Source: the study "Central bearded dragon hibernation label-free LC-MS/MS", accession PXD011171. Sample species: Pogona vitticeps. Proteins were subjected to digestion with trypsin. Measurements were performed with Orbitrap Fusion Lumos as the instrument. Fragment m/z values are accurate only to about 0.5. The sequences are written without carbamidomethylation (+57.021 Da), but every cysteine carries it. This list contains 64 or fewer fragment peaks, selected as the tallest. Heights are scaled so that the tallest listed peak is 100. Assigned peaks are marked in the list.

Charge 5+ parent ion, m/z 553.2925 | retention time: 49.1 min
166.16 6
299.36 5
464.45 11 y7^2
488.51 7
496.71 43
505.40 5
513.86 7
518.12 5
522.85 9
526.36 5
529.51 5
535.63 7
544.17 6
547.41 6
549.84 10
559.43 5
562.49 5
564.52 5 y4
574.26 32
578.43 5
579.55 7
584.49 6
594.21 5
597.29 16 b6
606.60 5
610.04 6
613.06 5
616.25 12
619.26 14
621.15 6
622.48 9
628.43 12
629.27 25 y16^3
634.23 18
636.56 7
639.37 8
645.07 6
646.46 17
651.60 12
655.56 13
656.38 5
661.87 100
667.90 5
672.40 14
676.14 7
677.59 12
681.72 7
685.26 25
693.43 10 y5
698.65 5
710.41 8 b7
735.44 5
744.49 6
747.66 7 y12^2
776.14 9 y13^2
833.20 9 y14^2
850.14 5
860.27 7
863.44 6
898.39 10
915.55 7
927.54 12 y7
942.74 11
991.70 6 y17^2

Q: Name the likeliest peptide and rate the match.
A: ALNPNSIAPGYNGPLKEVPHEKFNR, high

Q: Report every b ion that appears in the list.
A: b6 and b7.

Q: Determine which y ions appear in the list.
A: y4, y5, y7, y12, y13, y14, y16 and y17.